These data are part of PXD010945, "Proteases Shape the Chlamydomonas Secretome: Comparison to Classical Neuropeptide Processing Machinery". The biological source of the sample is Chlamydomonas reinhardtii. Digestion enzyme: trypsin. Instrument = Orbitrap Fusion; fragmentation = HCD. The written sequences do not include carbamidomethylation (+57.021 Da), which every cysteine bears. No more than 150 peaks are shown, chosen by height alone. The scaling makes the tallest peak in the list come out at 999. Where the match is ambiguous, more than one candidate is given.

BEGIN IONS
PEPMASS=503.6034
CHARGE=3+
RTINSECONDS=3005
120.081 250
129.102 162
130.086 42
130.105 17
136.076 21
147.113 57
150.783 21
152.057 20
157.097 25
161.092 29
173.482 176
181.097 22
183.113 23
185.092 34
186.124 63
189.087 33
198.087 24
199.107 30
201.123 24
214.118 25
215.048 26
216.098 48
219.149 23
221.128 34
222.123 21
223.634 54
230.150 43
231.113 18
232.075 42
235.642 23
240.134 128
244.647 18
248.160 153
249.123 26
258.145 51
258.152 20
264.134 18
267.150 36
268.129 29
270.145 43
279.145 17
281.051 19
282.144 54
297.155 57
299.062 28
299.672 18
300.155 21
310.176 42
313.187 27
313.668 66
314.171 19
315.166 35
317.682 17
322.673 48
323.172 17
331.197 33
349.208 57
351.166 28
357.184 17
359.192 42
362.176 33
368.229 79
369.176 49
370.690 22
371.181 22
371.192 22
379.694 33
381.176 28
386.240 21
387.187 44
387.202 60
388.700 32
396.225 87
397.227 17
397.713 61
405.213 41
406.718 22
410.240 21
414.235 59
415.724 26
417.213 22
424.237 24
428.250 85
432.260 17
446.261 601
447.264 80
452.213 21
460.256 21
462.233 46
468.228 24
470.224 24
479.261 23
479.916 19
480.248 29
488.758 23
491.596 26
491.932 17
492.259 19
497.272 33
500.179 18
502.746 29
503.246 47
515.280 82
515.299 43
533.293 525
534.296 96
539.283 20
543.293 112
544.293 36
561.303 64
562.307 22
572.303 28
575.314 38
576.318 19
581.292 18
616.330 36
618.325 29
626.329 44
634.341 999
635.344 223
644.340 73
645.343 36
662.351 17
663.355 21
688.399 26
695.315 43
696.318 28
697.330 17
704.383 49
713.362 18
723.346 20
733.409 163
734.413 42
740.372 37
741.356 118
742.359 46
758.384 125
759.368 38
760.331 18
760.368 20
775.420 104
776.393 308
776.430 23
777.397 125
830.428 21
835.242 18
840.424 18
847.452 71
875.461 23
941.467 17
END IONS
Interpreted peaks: 147.113 y1 +K, 248.160 y2 +T, 349.208 y3 +T, 446.261 y4 +P, 223.634 y4^2+, 533.293 y5 +S, 267.150 y5^2+, 634.341 y6 +T, 733.409 y7 +V, 847.452 y8 +N, 626.329 y12^2+, 258.145 b2 +EK, 315.166 b3 +G, 414.235 b4 +V, 561.303 b5 +F, 662.351 b6 +T, 776.393 b7 +N, 388.700 b7^2+, 875.461 b8 +V, 488.758 b9^2+ +T, 129.102 y1-18, 130.086 y1-17, 331.197 y3-18, 428.250 y4-18, 515.280 y5-18, 616.330 y6-18, 830.428 y8-17, 539.283 y10-18^2+, 240.134 b2-18, 297.155 b3-18, 396.225 b4-18, 199.107 b4-17^2+, 543.293 b5-18, 644.340 b6-18, 322.673 b6-18^2+, 758.384 b7-18, 759.368 b7-17, 379.694 b7-18^2+, 480.248 b9-17^2+, 230.150 a2, 386.240 a4, 157.097 int GV, 161.092 int TS-28, 183.113 int VT-18, 185.092 int SP, 186.124 int KG, 189.087 int TS, 198.087 int TN-18, 201.123 int VT, 214.118 int NV, 216.098 int TN, 221.128 int FT-28, 231.113 int FT-18, 249.123 int FT, 282.144 int PTT-18, 300.155 int PTT, 387.187 int TSPT, 405.213 int GVFT, 432.260 int KGVF, 462.233 int VFTN, 120.081 F immonium, 130.105 y1-18 13C, 323.172 b6-18^2+ 13C, 397.227 b4-18 13C, 447.264 y4 13C, 534.296 y5 13C, 544.293 b5-18 13C, 562.307 b5 13C, 635.344 y6 13C, 645.343 b6-18 13C, 734.413 y7 13C, 760.368 b7-17 13C, 777.397 b7 13C
Possible sequences:
  EKGVFTNVTSPTTK (0.99)
Mods: none
Molecular formula: C66H109N17O23
Precursor error: +0.1 ppm
Bond coverage: 12 of 13
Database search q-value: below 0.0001
Precursor neutral mass: 1507.788 Da
Residues whose order the peaks leave open: E1-K2